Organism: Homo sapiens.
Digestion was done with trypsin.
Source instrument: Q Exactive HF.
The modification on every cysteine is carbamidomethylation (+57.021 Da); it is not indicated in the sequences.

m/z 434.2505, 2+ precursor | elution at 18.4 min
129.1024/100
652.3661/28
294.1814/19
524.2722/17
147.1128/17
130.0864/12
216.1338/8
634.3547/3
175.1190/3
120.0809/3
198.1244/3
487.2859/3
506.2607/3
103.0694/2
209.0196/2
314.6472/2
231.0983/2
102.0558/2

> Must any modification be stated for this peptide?
No.

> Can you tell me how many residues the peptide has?
The peptide has 7 residues.

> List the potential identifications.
{"SKKTEFK": 0.99}

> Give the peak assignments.
102.0558 = imm E; 120.0809 = imm F; 129.1024 = y1-H2O; 130.0864 = y1-NH3; 147.1128 = y1; 198.1244 = b2-H2O; 216.1338 = b2; 231.0983 = int. TE; 294.1814 = y2; 487.2859 = int. KKTE; 506.2607 = y4-H2O; 524.2722 = y4; 634.3547 = y5-H2O; 652.3661 = y5

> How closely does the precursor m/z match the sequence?
Calc. m/z 434.2504, error +0.3 ppm.